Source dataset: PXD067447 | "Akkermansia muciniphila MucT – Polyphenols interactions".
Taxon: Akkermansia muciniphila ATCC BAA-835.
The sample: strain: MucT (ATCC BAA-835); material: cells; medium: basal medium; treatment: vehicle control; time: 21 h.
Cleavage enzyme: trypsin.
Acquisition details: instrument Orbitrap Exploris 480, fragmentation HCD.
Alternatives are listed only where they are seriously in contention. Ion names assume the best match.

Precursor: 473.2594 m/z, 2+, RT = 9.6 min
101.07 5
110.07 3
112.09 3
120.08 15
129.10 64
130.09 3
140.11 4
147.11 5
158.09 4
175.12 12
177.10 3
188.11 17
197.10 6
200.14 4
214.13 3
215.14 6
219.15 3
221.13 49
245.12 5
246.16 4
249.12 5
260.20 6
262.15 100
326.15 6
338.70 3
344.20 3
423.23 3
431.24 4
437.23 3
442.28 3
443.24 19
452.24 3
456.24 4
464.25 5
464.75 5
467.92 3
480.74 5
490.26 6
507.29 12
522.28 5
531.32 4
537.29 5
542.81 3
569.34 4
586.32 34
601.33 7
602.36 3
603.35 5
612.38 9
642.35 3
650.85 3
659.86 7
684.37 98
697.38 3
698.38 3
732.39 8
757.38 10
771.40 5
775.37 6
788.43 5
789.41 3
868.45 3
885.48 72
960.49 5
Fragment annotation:
112.09: immonium R-NH3
158.09: y(1)-NH3
175.12: y(1)
197.10: b(2)-NH3
214.13: b(2)
245.12: y(2)-NH3
262.15: y(2)
326.15: b(3)-NH3
464.25: precursor-H2O 2+
464.75: precursor-NH3 2+
490.26: y(4)
569.34: b(5)
586.32: y(5)-NH3
603.35: y(5)
684.37: b(6)
732.39: y(6)
771.40: b(7)
Candidate peptides:
  GREIIDSR	75%
  GREILDSR	20%